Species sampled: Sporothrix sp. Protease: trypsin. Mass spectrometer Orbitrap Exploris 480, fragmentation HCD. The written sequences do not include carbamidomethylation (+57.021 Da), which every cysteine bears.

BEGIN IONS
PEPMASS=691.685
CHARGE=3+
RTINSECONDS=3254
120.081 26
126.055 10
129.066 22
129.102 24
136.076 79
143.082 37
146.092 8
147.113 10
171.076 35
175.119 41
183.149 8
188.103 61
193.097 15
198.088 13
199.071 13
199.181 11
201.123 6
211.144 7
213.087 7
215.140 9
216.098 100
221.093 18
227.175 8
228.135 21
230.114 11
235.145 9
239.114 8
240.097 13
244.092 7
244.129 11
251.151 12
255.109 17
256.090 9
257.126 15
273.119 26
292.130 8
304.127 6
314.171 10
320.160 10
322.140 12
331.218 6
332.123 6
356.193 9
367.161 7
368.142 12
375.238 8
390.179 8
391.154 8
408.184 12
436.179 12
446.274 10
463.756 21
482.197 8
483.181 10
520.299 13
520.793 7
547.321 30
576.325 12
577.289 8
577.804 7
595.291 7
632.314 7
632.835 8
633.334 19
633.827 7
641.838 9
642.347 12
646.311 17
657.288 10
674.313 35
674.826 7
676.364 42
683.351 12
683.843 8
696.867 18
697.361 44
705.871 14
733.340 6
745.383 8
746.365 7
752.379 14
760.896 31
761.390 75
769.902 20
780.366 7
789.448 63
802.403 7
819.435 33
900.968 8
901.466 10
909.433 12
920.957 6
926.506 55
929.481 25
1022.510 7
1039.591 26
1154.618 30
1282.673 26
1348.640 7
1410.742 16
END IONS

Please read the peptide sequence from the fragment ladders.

Precursor neutral mass is 2072.033 Da (m/z 691.685, charge state 3+).

The y series is read from the C-terminus and starts from water plus a proton (19.018):
y1 175.119: +156.101 = R
y3 375.238: +200.119 = possibly L/I + S, or T + V (order not shown)
y4 446.274: +71.036 = A
y5 547.321: +101.047 = T
y6 676.364: +129.043 = E
y7 789.448: +113.084 = L/I
y8 926.506: +137.058 = H
y9 1039.591: +113.085 = L/I
y10 1154.618: +115.027 = D
y11 1282.673: +128.055 = Q
y12 1410.742: +128.069 = Q
Remaining mass between the last y ion and MH+: 662.30 = a gap that this step does not resolve

b series, read from the N-terminus, beginning at a proton (1.007):
b2 216.098: +215.091 = possibly N + T, or Q + S (order not shown)
b3 273.119: +57.021 = G
b4 436.179: +163.060 = Y

From b 436.179, y 1410.742 and the neutral mass: 227.13 = possibly A + R, or L/I + N, or Q + V (order not shown)

Sequence with mass gaps: <gap 215.091>GY<gap 227.13>QQDLHLETA<gap 200.119>R. L stands for leucine or isoleucine, which have the same mass.

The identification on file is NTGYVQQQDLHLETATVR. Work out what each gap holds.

215.091: NT, 215.091 by calculation
227.13: VQ, 227.127 by calculation
200.119: TV, 200.116 by calculation
Peptide mass: 2072.029 Da (calculated).

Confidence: 99%
Explained peaks:
y1 175.119
y3 375.238
y4 446.274
y5 547.321
y6 676.364
y7 789.448
y8 926.506
y8 2+ 463.756
y9 1039.591
y9 2+ 520.299
y10 1154.618
y11 1282.673
y11 2+ 641.838
y12 1410.742
y12 2+ 705.871
y13 2+ 769.902
y14 2+ 819.435
y15 2+ 900.968
y16 2+ 929.481
b2 216.098
b3 273.119
b4 436.179
y11-H2O 2+ 632.835
y11-NH3 2+ 633.334
y12-H2O 2+ 696.867
y12-NH3 2+ 697.361
y13-H2O 2+ 760.896
y13-NH3 2+ 761.390
y16-NH3 2+ 920.957
b2-H2O 198.088
b2-NH3 199.071
b3-H2O 255.109
b3-NH3 256.090
a2 188.103
GY-CO internal 193.097
TV internal 201.123
GY internal 221.093
VQ internal 228.135
QD internal 244.092
LH internal 251.151
QQ internal 257.126
TGY-H2O internal 304.127
GYV internal 320.160
TGY internal 322.140
VQQ internal 356.193
imm Y 136.076
y15 2+ isotope 901.466